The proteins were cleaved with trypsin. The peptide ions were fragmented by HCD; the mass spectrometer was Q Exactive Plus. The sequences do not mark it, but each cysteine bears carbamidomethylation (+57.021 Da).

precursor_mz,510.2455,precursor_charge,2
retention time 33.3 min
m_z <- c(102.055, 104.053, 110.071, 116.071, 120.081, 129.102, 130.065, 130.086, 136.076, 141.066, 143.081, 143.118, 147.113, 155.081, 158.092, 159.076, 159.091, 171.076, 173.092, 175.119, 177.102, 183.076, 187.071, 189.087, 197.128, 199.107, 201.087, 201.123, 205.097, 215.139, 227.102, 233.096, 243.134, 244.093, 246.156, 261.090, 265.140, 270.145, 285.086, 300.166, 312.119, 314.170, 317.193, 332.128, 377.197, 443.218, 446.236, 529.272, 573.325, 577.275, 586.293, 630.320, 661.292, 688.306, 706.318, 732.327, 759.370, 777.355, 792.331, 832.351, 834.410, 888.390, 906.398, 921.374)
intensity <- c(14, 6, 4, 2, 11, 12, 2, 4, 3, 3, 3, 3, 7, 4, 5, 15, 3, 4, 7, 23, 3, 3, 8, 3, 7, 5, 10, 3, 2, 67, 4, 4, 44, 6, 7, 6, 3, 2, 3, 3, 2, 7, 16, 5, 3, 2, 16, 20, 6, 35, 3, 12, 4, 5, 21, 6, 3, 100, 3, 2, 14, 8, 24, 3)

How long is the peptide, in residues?
A total of 9 residues.

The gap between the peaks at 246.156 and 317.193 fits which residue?
The difference is 71.037, which corresponds to alanine (A), residue mass 71.037.

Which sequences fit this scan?
#1 LEAEMEAAR (confidence 0.99)

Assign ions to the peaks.
102.06 is immonium E, 104.05 is immonium M, 143.08 is int. AA, 158.09 is y1-NH3, 173.09 is int. EA-CO, 175.12 is y1, 183.08 is int. EA-H2O, 201.09 is int. EA, 215.14 is a2, 233.10 is int. EM-CO, 243.13 is b2, 246.16 is y2, 261.09 is int. EM, 300.17 is y3-NH3, 314.17 is b3, 317.19 is y3, 332.13 is int. AEM, 443.22 is b4, 446.24 is y4, 577.28 is y5, 688.31 is y6-H2O, 706.32 is y6, 777.36 is y7, 888.39 is y8-H2O, 906.40 is y8

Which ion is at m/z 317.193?
m/z 317.193 is labelled y3, which refers to the last 3 residues (AAR), charge 1+.

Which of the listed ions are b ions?
b2, b3 and b4.